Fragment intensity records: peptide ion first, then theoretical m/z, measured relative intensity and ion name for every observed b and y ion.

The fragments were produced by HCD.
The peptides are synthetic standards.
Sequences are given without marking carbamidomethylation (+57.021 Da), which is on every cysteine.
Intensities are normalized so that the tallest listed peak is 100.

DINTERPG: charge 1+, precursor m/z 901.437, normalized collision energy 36
1) 173.092, 54 y2+
2) 229.118, 38 b2+
3) 329.193, 48 y3+
4) 343.161, 38 b3+
5) 444.209, 25 b4+
6) 458.236, 10 y4+
7) 559.283, 10 y5+
8) 573.251, 7 b5+
9) 673.326, 6 y6+
10) 729.353, 43 b6+
11) 786.410, 100 y7+
12) 826.405, 4 b7+

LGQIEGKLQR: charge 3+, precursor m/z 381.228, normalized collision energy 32
1) 171.113, 13 b2+
2) 175.119, 27 y1+
3) 208.634, 1 y3++
4) 272.682, 2 y4++
5) 299.171, 18 b3+
6) 301.193, 17 y5++
7) 303.178, 23 y2+
8) 365.714, 12 y6++
9) 412.255, 1 b4+
10) 416.262, 45 y3+
11) 422.256, 22 y7++
12) 486.285, 2 y8++
13) 514.796, 23 y9++
14) 544.357, 11 y4+
15) 601.378, 99 y5+
16) 726.414, 1 b7+
17) 730.421, 100 y6+
18) 843.505, 53 y7+

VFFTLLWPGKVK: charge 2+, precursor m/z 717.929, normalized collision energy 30
1) 147.113, 13 y1+
2) 246.181, 10 y2+
3) 247.144, 67 b2+
4) 394.213, 10 b3+
5) 431.298, 6 y4+
6) 470.803, 3 y8++
7) 495.260, 12 b4+
8) 521.326, 8 y9++
9) 528.350, 100 y5+
10) 594.861, 22 y10++
11) 608.344, 11 b5+
12) 668.395, 10 y11++
13) 714.430, 68 y6+
14) 721.428, 5 b6+
15) 827.514, 60 y7+
16) 907.508, 5 b7+
17) 940.598, 29 y8+
18) 1041.646, 50 y9+
19) 1188.714, 44 y10+

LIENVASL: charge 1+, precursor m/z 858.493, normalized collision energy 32
1) 132.102, 2 y1+
2) 219.134, 13 y2+
3) 227.175, 100 b2+
4) 290.171, 8 y3+
5) 356.218, 51 b3+
6) 389.239, 2 y4+
7) 470.261, 78 b4+
8) 503.282, 2 y5+
9) 569.329, 67 b5+
10) 640.366, 9 b6+
11) 727.398, 3 b7+

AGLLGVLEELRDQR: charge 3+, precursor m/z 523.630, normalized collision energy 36
1) 129.066, 3 b2+
2) 175.119, 8 y1+
3) 242.150, 27 b3+
4) 287.656, 1 y4++
5) 303.178, 100 y2+
6) 344.198, 6 y5++
7) 355.234, 1 b4+
8) 408.720, 4 y6++
9) 412.255, 1 b5+
10) 418.204, 3 y3+
11) 473.241, 3 y7++
12) 511.324, 1 b6+
13) 529.783, 13 y8++
14) 574.306, 1 y4+
15) 579.317, 10 y9++
16) 607.828, 97 y10++
17) 664.370, 48 y11++
18) 687.390, 1 y5+
19) 720.912, 4 y12++
20) 749.423, 8 y13++
21) 816.432, 1 y6+
22) 945.475, 1 y7+
23) 1058.559, 3 y8+

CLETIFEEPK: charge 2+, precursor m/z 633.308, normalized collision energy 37
1) 147.113, 16 y1+
2) 244.166, 100 y2+
3) 274.122, 36 b2+
4) 373.208, 9 y3+
5) 403.165, 22 b3+
6) 502.251, 11 y4+
7) 504.212, 4 b4+
8) 649.319, 27 y5+
9) 762.403, 9 y6+
10) 863.451, 16 y7+
11) 992.494, 20 y8+
12) 1105.578, 3 y9+

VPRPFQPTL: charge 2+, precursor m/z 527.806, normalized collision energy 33
1) 132.102, 5 y1+
2) 197.128, 2 b2+
3) 233.150, 10 y2+
4) 299.179, 1 b5++
5) 330.202, 28 y3+
6) 353.230, 7 b3+
7) 363.208, 17 b6++
8) 411.735, 3 b7++
9) 462.259, 3 b8++
10) 478.272, 1 y8++
11) 597.351, 14 b5+
12) 725.409, 100 b6+
13) 858.483, 2 y7+
14) 923.510, 4 b8+
15) 955.536, 6 y8+

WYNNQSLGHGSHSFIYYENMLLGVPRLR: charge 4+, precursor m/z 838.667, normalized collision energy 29
1) 175.119, 27 y1+
2) 350.150, 30 b2+
3) 464.193, 7 b3+
4) 584.853, 9 y10++
5) 649.374, 8 y11++
6) 703.375, 12 y17+++
7) 730.906, 28 y12++
8) 751.393, 27 y19+++
9) 797.079, 15 y20+++
10) 812.437, 80 y13++
11) 816.086, 24 y21+++
12) 853.781, 18 y22+++
13) 868.979, 17 y14++
14) 882.792, 29 y23+++
15) 925.478, 15 y24+++
16) 942.514, 22 y15++
17) 963.492, 35 y25+++
18) 986.030, 43 y16++
19) 1001.507, 100 y26+++
20) 1055.861, 26 y27+++
21) 1059.850, 13 b27+++
22) 1126.586, 35 y19++
23) 1223.626, 19 y21++